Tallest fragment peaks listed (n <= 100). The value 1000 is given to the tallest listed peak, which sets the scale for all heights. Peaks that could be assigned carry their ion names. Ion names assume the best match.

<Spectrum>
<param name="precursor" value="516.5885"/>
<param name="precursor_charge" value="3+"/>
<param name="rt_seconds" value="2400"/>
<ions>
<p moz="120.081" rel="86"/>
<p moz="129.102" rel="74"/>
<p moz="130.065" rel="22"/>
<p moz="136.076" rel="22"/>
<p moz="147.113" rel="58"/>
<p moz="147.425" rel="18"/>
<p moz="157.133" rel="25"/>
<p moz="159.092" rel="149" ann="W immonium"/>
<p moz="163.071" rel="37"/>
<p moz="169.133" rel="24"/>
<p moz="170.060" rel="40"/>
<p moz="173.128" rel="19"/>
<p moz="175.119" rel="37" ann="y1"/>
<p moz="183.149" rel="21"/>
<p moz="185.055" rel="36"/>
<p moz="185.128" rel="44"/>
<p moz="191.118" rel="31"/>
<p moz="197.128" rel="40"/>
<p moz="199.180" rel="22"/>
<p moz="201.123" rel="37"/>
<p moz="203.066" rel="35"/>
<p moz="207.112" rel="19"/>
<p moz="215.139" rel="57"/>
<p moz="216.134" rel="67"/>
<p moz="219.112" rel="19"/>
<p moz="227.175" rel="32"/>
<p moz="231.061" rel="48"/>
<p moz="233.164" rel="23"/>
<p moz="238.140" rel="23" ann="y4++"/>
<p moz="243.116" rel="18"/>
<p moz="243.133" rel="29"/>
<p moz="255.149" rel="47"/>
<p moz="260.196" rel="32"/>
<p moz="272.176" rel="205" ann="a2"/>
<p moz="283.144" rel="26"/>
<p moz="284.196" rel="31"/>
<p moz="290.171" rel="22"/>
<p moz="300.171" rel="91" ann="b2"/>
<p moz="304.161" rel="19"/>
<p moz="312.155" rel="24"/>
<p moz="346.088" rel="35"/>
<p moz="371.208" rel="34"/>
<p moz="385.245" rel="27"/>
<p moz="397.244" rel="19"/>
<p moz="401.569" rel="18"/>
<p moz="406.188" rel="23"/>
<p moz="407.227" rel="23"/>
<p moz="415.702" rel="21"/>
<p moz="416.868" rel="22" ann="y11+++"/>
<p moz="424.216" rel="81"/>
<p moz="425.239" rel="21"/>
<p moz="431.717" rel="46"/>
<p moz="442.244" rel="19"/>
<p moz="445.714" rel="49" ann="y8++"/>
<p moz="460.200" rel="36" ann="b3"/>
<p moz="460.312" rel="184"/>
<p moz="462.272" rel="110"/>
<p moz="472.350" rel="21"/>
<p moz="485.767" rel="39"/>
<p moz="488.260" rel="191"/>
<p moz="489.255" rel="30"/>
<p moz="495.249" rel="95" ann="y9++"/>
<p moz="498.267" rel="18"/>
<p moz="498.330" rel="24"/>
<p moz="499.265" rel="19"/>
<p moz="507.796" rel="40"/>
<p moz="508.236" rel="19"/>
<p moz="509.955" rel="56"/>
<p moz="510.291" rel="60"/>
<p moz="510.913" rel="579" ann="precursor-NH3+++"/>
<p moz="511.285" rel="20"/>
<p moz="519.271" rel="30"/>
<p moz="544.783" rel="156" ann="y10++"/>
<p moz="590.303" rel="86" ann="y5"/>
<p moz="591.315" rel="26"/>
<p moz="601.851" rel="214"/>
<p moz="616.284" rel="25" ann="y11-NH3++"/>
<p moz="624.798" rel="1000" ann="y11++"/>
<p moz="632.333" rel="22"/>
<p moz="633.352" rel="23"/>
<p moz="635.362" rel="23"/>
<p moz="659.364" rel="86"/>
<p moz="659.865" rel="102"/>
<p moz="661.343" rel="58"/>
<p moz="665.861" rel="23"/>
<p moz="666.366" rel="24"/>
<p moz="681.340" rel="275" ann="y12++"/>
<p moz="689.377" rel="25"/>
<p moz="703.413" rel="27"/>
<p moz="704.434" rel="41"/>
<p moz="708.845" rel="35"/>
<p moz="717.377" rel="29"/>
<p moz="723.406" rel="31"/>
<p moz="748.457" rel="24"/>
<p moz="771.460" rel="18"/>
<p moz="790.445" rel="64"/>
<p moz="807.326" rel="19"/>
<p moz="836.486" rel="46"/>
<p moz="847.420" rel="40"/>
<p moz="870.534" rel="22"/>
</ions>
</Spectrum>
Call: WLC(+57.02)VVGGWDGSRR
Confidence: confident
Monoisotopic mass: 1546.7463 Da; Precursor error: -1.7 ppm; Share of listed intensity explained: 45%; Cleavages seen: 8 of 12; Order not fixed by the main ion series: G6-W8, G10-R12

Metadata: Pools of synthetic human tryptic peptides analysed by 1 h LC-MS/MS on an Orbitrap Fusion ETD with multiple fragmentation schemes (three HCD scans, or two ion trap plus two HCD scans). Sample conditions: run type: standard. Fragmentation used: HCD. No biological sample was used; the peptides were synthesised.